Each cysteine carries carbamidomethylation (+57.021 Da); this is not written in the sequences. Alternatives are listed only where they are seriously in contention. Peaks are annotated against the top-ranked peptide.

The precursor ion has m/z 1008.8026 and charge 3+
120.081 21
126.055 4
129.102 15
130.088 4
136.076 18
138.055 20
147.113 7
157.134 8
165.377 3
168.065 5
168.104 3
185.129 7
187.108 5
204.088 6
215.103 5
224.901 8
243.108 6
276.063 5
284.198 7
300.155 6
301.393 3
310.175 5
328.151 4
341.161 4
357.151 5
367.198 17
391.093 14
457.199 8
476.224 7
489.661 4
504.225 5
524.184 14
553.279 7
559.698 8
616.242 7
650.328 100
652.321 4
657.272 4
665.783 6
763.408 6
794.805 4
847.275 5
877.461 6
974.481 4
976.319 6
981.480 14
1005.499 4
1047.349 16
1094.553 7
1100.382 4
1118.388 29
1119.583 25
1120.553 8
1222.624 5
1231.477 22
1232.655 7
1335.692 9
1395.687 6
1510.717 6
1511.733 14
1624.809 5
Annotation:
- y1+ +K, 147.113
- y2+ +Y, 310.175
- y3+ +G, 367.198
- y4+ +W, 553.279
- y5+ +P, 650.328
- y6+ +L, 763.408
- y7+ +N, 877.461
- y8+ +Q, 1005.499
- y10+ +IN, 1232.655
- y11+ +Y, 1395.687
- y12+ +D, 1510.717
- b2+ +CD, 276.063
- b3+ +D, 391.093
- b7+, 847.275
- b8+ +E, 976.319
- b9+ +A, 1047.349
- b10+ +A, 1118.388
- b11+ +L, 1231.477
- y1-H2O+, 129.102
- y1-NH3+, 130.088
- b10-H2O+, 1100.382
- int AL-CO, 157.134
- int AL, 185.129
- int NQ, 243.108
- int ALV, 284.198
- int AID, 300.155
- int PET, 328.151
- int PWG, 341.161
- int NQN, 357.151
- int PWGY, 504.225
- int PETEEA, 657.272
- imm. Y, 136.076
Sequence: CDDPETEEAALVAIDYINQNLPWGYK
Confidence in the match: very high
Theoretical neutral mass: 3023.3859 Da; Share of listed intensity explained: 61%; Bond coverage: 18 of 25; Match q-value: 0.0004; Protein: Alpha-2-HS-glycoprotein (AHSG, P02765); Residues: 32-57; Precursor neutral mass: 3023.386 Da; Specificity: one end was not made by the enzyme; Order not shown by the fragments: C1-D2, P4-E7, V12-I14, I17-N18

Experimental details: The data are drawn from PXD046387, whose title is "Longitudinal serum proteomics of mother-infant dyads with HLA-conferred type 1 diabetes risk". The biological material was derived from Homo sapiens. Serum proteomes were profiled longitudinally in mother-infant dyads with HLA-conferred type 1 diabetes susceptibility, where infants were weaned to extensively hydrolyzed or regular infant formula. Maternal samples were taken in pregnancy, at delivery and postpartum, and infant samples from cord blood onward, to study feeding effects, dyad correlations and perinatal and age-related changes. Sample details: material: serum; clinical group: HLA-conferred type 1 diabetes risk. Protease for the digest: trypsin. The fragmentation method was HCD, and the measurements were made on Q Exactive HF.